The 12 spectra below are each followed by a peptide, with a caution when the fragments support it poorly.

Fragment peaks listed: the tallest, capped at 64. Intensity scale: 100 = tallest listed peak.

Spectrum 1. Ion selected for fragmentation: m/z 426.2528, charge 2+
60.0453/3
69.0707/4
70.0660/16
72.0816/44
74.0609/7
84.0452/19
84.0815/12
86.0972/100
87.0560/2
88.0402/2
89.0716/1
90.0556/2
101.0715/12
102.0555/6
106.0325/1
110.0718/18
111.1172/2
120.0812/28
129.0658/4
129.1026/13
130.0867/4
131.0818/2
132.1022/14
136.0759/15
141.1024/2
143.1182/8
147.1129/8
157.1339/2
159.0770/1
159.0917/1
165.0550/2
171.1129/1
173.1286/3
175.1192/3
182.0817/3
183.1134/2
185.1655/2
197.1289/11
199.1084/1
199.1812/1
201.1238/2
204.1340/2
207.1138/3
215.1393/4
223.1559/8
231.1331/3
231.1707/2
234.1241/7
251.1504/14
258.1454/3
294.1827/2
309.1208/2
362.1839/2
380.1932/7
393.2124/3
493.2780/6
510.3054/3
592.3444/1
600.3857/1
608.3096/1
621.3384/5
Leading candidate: HIEIQVL
Estimated confidence: 40%
Also possible: none of these (60%)
Measured neutral mass: 850.491 Da
Identified fragments:
| m/z | ion |
|---|---|
| 132.10 | y1 |
| 231.17 | y2 |
| 251.15 | b2 |
| 380.19 | b3 |
| 493.28 | b4 |
| 621.34 | b5 |
| 362.18 | b3-H2O |
| 223.16 | a2 |
| 72.08 | V immonium |
| 84.05 | E-H2O immonium |
| 86.10 | L/I immonium |
| 101.07 | Q immonium |
| 102.06 | E immonium |
| 110.07 | H immonium |

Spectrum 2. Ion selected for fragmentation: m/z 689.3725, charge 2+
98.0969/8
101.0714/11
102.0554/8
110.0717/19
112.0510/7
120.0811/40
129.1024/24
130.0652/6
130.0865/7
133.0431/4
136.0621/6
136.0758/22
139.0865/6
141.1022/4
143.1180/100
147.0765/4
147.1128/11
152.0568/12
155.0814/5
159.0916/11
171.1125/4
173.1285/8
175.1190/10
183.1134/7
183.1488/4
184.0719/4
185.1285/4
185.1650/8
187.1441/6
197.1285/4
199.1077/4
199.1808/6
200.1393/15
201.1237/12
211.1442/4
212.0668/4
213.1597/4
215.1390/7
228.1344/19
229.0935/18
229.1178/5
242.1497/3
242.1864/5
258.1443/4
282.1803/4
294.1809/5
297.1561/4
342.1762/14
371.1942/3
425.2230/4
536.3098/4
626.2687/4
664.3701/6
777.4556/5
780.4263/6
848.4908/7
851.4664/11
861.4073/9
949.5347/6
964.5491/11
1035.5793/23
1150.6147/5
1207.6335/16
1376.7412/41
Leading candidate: (+57.02)-ISKQEAQELFK
Estimated confidence: 55%
Also possible: none of these (45%)
Measured neutral mass: 1376.730 Da
Identified fragments:
| m/z | ion |
|---|---|
| 147.11 | y1 |
| 294.18 | y2 |
| 536.31 | y4 |
| 664.37 | y5 |
| 1207.63 | y10 |
| 171.11 | b1 |
| 258.14 | b2 |
| 129.10 | y1-H2O |
| 130.09 | y1-NH3 |
| 143.12 | a1 |
| 371.19 | internal QEL |
| 101.07 | Q immonium |
| 102.06 | E immonium |
| 120.08 | F immonium |

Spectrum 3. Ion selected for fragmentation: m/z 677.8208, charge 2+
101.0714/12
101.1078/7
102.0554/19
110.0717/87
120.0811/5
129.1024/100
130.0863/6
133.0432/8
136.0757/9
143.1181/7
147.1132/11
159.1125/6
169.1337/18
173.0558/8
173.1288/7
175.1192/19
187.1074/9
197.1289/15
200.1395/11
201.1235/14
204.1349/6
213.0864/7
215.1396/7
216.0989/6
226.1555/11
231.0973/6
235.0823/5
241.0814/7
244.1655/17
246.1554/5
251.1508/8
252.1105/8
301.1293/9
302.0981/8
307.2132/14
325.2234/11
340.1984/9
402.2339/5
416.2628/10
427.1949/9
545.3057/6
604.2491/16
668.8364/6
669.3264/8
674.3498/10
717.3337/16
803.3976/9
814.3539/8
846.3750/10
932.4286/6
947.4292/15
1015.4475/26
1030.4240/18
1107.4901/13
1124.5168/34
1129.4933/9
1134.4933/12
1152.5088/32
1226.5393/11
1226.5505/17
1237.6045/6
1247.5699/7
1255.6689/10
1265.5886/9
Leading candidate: KPVTDAENC(+57.02)HLA
Estimated confidence: 90%
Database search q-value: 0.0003; Protein's organism: Bos taurus; Measured neutral mass: 1353.627 Da
Identified fragments:
| m/z | ion |
|---|---|
| 340.20 | y3 |
| 814.35 | y7 |
| 1030.42 | y9 |
| 1129.49 | y10 |
| 1226.55 | y11 |
| 226.16 | b2 |
| 325.22 | b3 |
| 1015.45 | b9 |
| 1152.51 | b10 |
| 1265.59 | b11 |
| 307.21 | b3-H2O |
| 1134.49 | b10-H2O |
| 1247.57 | b11-H2O |
| 101.11 | a1 |
| 1124.52 | a10 |
| 1237.60 | a11 |
| 102.06 | E immonium |
| 110.07 | H immonium |
| 133.04 | C(cam) immonium |

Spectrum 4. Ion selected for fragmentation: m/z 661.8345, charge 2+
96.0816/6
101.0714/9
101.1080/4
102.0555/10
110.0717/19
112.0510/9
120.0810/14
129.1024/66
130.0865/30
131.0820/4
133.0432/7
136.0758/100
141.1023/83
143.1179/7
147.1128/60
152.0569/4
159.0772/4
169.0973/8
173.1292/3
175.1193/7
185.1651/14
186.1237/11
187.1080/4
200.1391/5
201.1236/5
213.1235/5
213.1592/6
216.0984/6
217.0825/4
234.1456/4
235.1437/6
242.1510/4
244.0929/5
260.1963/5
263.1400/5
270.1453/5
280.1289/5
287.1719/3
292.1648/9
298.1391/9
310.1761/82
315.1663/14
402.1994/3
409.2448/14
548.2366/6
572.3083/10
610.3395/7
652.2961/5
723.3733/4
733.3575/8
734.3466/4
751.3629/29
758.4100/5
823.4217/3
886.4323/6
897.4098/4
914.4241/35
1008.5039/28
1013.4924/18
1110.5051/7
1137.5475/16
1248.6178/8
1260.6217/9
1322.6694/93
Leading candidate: KGESAM(+15.99)LVENTK
Estimated confidence: 75%
Also possible: none of these (25%)
Measured neutral mass: 1321.654 Da
Identified fragments:
| m/z | ion |
|---|---|
| 147.11 | y1 |
| 1008.50 | y9 |
| 1137.55 | y10 |
| 186.12 | b2 |
| 315.17 | b3 |
| 402.20 | b4 |
| 733.36 | b7 |
| 129.10 | y1-H2O |
| 130.09 | y1-NH3 |
| 572.31 | y5-H2O |
| 169.10 | b2-NH3 |
| 298.14 | b3-NH3 |
| 101.11 | a1 |
| 287.17 | a3 |
| 1322.67 | p |
| 102.06 | E immonium |

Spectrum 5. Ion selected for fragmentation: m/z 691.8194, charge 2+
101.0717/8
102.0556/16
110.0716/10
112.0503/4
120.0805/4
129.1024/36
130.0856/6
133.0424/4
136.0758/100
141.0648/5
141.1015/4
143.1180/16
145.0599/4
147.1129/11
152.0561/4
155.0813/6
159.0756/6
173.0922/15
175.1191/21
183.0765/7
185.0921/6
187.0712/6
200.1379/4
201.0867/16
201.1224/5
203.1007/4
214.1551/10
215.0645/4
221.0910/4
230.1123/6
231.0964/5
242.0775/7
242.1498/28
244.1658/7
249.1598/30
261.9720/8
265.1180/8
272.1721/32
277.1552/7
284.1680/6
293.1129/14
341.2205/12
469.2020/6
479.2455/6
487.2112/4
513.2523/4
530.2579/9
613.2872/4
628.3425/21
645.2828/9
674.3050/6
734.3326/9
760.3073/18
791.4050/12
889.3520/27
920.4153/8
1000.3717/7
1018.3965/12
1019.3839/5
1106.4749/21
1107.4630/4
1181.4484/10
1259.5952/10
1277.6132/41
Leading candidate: LYGEGSYAEEHK
Estimated confidence: 50%
Also possible: none of these (50%)
Measured neutral mass: 1381.624 Da
Identified fragments:
| m/z | ion |
|---|---|
| 147.11 | y1 |
| 284.17 | y2 |
| 613.29 | y5 |
| 920.42 | y8 |
| 1106.47 | y10 |
| 277.16 | b2 |
| 129.10 | y1-H2O |
| 130.09 | y1-NH3 |
| 249.16 | a2 |
| 102.06 | E immonium |
| 110.07 | H immonium |
| 136.08 | Y immonium |

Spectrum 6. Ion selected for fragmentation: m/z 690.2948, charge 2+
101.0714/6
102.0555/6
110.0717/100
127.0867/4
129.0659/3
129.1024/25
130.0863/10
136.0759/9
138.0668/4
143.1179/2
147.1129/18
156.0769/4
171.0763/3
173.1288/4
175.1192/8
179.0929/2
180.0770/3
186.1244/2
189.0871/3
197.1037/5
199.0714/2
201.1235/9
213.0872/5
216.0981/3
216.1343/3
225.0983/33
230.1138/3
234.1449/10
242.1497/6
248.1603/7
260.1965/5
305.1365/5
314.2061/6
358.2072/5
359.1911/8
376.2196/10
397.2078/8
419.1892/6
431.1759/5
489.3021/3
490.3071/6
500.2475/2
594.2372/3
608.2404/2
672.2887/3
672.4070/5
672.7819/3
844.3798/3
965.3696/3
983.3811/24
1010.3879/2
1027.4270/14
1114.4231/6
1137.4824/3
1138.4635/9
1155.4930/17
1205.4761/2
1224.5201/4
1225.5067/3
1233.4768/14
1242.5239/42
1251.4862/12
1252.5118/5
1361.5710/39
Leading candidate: HSQGTFTSDYSK with a sodium ion in place of a proton (+21.982 Da); the site is not settled
Estimated confidence: 90%
Protein's organism: Mus musculus; Measured neutral mass: 1378.575 Da
Identified fragments:
| m/z | ion |
|---|---|
| 147.11 | y1 |
| 234.14 | y2 |
| 397.21 | y3 |
| 1027.43 | y9 |
| 1155.49 | y10 |
| 1242.52 | y11 |
| 225.10 | b2 |
| 983.38 | b9 |
| 1233.48 | b11 |
| 129.10 | y1-H2O |
| 130.09 | y1-NH3 |
| 216.13 | y2-H2O |
| 1137.48 | y10-H2O |
| 1138.46 | y10-NH3 |
| 1224.52 | y11-H2O |
| 1225.51 | y11-NH3 |
| 965.37 | b9-H2O |
| 608.24 | b11-H2O(2+) |
| 197.10 | a2 |
| 1205.48 | a11 |
| 171.08 | internal TS-H2O |
| 189.09 | internal TS |
| 216.10 | internal SQ |
| 101.07 | Q immonium |
| 110.07 | H immonium |
| 136.08 | Y immonium |

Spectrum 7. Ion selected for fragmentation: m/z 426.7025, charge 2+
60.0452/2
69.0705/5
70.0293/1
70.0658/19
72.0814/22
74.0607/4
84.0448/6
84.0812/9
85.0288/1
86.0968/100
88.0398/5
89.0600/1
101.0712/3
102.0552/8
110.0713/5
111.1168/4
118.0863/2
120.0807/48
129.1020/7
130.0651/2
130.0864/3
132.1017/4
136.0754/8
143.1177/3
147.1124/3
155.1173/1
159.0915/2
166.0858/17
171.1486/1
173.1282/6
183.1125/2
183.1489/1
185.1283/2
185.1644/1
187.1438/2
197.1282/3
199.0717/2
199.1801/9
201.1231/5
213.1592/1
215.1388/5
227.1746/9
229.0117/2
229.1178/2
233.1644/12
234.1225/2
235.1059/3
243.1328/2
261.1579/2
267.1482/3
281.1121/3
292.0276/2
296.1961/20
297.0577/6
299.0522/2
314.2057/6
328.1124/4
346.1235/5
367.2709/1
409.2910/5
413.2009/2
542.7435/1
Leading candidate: unidentified
Measured neutral mass: 851.390 Da

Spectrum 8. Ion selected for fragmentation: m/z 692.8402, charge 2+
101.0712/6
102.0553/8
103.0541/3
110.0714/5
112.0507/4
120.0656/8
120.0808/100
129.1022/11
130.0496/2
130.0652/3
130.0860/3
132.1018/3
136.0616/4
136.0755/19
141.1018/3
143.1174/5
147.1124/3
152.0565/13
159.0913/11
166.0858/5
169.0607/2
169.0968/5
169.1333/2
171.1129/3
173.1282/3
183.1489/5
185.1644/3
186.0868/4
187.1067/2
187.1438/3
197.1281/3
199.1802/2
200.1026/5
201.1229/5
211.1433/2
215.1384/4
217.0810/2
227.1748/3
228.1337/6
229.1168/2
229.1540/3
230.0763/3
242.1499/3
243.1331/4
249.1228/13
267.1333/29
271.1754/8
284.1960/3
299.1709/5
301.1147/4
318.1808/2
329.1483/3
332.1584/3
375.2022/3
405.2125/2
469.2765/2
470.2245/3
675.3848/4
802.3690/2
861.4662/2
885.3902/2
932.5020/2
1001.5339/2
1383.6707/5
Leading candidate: ANDTTFGLAAGVFT
Estimated confidence: 55%
Also possible: none of these (45%)
Measured neutral mass: 1383.666 Da
Identified fragments:
| m/z | ion |
|---|---|
| 120.07 | y1 |
| 267.13 | y2 |
| 186.09 | b2 |
| 301.11 | b3 |
| 102.06 | y1-H2O |
| 249.12 | y2-H2O |
| 405.21 | y4-H2O |
| 169.06 | b2-NH3 |
| 802.37 | b8-H2O |
| 143.12 | internal GL-CO |
| 171.11 | internal GL |
| 200.10 | internal AAG |
| 217.08 | internal DT |
| 228.13 | internal AGV |
| 230.08 | internal ND |
| 242.15 | internal GLA |
| 299.17 | internal AAGV |
| 318.18 | internal FGL |
| 375.20 | internal AGVF |
| 120.08 | F immonium |

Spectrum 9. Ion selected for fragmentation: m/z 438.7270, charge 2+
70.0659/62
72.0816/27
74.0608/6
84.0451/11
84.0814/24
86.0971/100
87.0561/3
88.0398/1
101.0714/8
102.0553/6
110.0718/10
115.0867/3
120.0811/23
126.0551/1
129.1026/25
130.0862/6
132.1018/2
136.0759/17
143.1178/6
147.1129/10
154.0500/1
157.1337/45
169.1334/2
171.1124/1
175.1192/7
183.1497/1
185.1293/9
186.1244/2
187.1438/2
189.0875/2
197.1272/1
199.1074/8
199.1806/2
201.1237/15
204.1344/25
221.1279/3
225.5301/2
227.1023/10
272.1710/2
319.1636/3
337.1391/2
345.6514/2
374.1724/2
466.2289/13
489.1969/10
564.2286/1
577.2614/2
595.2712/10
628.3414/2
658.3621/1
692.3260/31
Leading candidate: ALPEFDGK
Estimated confidence: 99%
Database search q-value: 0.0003; Protein's organism: Mus musculus; Measured neutral mass: 875.439 Da
Identified fragments:
| m/z | ion |
|---|---|
| 147.11 | y1 |
| 204.13 | y2 |
| 319.16 | y3 |
| 466.23 | y4 |
| 595.27 | y5 |
| 692.33 | y6 |
| 185.13 | b2 |
| 129.10 | y1-H2O |
| 130.09 | y1-NH3 |
| 186.12 | y2-H2O |
| 577.26 | y5-H2O |
| 157.13 | a2 |
| 199.11 | internal PE-CO |
| 227.10 | internal PE |
| 374.17 | internal PEF |
| 489.20 | internal PEFD |
| 70.07 | P immonium |
| 84.05 | E-H2O immonium |
| 84.08 | K-NH3 immonium |
| 86.10 | L/I immonium |
| 88.04 | D immonium |
| 102.06 | E immonium |
| 120.08 | F immonium |

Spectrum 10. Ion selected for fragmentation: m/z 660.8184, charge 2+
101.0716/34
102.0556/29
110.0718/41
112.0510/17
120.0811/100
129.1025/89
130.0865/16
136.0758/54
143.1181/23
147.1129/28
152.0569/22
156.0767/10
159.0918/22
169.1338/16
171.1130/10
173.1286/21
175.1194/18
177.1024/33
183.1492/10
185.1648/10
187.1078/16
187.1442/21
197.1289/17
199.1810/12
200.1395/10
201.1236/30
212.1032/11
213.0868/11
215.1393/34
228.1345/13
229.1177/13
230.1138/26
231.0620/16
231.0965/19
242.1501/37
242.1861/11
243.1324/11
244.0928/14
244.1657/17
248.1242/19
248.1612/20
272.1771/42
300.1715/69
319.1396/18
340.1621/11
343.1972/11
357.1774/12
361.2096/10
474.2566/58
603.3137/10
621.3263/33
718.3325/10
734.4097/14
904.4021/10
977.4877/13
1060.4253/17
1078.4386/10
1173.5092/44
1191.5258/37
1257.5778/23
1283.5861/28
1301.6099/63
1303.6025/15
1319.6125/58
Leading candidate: DDLNEIFPETK
Estimated confidence: 99%
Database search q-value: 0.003; Protein's organism: Mus musculus; Measured neutral mass: 1319.622 Da
Identified fragments:
| m/z | ion |
|---|---|
| 147.11 | y1 |
| 248.16 | y2 |
| 474.26 | y4 |
| 621.33 | y5 |
| 734.41 | y6 |
| 977.49 | y8 |
| 603.31 | y10(2+) |
| 231.06 | b2 |
| 129.10 | y1-H2O |
| 130.09 | y1-NH3 |
| 102.06 | E immonium |
| 120.08 | F immonium |

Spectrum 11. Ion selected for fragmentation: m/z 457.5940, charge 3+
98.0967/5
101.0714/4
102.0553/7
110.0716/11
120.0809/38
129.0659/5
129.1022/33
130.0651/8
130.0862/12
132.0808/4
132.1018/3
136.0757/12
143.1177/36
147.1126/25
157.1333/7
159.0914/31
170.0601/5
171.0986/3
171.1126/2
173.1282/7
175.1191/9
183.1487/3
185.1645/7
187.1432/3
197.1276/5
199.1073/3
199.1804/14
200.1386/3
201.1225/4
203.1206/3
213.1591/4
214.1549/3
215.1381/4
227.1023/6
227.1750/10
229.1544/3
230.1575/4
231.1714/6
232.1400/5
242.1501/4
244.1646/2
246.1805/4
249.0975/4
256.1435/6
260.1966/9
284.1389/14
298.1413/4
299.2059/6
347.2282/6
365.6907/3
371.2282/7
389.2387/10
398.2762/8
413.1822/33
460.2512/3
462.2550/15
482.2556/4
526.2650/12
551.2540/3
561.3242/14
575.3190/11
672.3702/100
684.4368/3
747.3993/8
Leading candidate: (+57.02)-LKVPEWVDTVK
Estimated confidence: 70%
Also possible: none of these (30%)
Measured neutral mass: 1369.760 Da
Identified fragments:
| m/z | ion |
|---|---|
| 147.11 | y1 |
| 246.18 | y2 |
| 347.23 | y3 |
| 462.26 | y4 |
| 561.32 | y5 |
| 747.40 | y6 |
| 171.11 | b1 |
| 299.21 | b2 |
| 398.28 | b3 |
| 129.10 | y1-H2O |
| 130.09 | y1-NH3 |
| 229.15 | y2-NH3 |
| 365.69 | y6-NH3(2+) |
| 143.12 | a1 |
| 413.18 | internal PEW |
| 102.06 | E immonium |
| 159.09 | W immonium |

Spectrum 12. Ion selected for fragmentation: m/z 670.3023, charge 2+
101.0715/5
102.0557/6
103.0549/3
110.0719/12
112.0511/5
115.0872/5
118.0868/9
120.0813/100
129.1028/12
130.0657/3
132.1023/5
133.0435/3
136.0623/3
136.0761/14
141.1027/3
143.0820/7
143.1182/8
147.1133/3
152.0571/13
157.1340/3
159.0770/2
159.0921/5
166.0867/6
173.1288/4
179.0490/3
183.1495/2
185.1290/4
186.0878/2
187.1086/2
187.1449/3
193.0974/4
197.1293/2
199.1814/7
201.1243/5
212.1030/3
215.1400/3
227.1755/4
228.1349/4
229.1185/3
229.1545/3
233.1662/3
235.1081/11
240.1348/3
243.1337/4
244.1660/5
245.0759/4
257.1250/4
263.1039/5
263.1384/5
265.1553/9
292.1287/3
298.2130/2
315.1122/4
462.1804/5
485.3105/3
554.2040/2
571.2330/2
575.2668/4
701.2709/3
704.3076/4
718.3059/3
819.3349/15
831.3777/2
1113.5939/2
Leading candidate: AANPGC(+57.02)FLEDFV
Estimated confidence: 85%
Also possible: none of these (15%)
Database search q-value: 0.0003; Protein's organism: Mus musculus; Measured neutral mass: 1338.590 Da
Identified fragments:
| m/z | ion |
|---|---|
| 118.09 | y1 |
| 265.16 | y2 |
| 143.08 | b2 |
| 257.13 | b3 |
| 571.23 | b6 |
| 718.31 | b7 |
| 831.38 | b8 |
| 554.20 | b6-NH3 |
| 701.27 | b7-NH3 |
| 115.09 | a2 |
| 315.11 | internal PGC(+57.02) |
| 462.18 | internal PGC(+57.02)F |
| 575.27 | internal PGC(+57.02)FL |
| 704.31 | internal PGC(+57.02)FLE |
| 102.06 | E immonium |
| 120.08 | F immonium |
| 133.04 | C(cam) immonium |

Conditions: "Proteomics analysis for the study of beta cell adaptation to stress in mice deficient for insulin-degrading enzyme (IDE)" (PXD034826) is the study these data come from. Sample from Mus musculus. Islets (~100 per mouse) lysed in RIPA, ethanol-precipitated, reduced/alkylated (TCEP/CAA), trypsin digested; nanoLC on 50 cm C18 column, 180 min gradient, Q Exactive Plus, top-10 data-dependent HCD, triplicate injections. Proteins were subjected to digestion with trypsin. Fragment m/z values are singly charged equivalents where a charge could be assigned, and as recorded otherwise.